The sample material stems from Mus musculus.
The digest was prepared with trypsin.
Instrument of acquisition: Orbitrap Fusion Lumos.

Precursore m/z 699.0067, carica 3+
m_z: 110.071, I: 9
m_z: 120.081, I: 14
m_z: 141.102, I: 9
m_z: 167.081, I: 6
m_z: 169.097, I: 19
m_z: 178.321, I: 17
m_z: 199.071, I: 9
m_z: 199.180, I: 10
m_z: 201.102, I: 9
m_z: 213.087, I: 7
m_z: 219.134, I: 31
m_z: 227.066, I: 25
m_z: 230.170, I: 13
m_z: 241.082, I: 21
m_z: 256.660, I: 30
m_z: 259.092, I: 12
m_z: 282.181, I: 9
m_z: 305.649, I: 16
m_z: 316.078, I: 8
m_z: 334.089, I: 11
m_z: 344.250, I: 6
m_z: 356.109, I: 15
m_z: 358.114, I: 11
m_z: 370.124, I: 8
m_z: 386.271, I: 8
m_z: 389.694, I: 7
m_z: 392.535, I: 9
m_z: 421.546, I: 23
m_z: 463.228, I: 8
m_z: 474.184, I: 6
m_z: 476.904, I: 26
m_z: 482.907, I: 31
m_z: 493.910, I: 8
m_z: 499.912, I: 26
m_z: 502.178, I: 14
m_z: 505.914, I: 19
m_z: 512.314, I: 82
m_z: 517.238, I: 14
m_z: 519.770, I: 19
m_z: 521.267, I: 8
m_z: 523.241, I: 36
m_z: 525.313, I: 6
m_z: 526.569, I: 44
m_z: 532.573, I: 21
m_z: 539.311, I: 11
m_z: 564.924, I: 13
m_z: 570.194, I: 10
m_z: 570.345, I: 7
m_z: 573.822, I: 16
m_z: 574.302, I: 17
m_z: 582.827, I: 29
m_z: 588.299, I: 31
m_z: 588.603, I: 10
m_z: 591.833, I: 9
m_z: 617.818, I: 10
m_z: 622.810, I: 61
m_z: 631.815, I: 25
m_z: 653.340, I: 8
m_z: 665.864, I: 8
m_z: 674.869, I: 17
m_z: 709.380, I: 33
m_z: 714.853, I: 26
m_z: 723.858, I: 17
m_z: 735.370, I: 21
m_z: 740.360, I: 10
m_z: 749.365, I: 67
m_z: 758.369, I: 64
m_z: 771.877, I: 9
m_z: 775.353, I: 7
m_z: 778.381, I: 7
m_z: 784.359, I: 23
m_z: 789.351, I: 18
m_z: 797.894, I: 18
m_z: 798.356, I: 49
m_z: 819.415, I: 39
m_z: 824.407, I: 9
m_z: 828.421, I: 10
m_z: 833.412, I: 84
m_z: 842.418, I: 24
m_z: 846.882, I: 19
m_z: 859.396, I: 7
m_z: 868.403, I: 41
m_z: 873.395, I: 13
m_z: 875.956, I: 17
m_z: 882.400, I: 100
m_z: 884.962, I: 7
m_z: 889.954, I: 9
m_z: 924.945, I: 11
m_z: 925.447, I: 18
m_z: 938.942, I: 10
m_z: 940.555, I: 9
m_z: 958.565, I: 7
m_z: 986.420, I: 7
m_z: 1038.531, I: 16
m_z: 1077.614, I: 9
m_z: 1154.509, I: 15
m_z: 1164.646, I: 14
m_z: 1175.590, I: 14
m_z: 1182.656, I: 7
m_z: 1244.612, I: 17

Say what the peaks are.
- H immonium, 110.071
- F immonium, 120.081
- int(PA-28), 141.102
- int(PA), 169.097
- y2, 219.134
- tag ion, 230.170
- b3-98^2+, 256.660
- int(PAI), 282.181
- b3^2+, 305.649
- int(PSC[Methylthio]-18), 316.078
- int(PSC[Methylthio]), 334.089
- b1, 386.271
- b5^2+, 389.694
- b6^2+, 463.228
- int(PSC[Methylthio]PA), 502.178
- b3-98, 512.314
- b7^2+, 519.770
- b8-98^2+, 539.311
- b9-98^2+, 582.827
- b8^2+, 588.299
- b9-18^2+, 622.810
- b9^2+, 631.815
- int(PAFLHS), 653.340
- b11-98^2+, 674.869
- b11-18^2+, 714.853
- b11^2+, 723.858
- b12-98^2+, 749.365
- b5, 778.381
- b12-18^2+, 789.351
- b13-98^2+, 797.894
- b12^2+, 798.356
- b14-98^2+, 833.412
- b13^2+, 846.882
- b14-18^2+, 873.395
- b14^2+, 882.400
- b15-98^2+, 889.954
- b6, 925.447
- b15^2+, 938.942
- b7-98, 940.555
- b7, 1038.531
- b8-98, 1077.614
- b9-98, 1164.646
- b8, 1175.590
- b9-18, 1244.612

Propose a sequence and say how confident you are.
[TMT6plex]-RGS[Phospho]PAFLHSPSC[Methylthio]PAIIS [99%]

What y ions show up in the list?
y2.

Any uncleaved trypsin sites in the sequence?
Yes, 1; the enzyme did not cut after R1.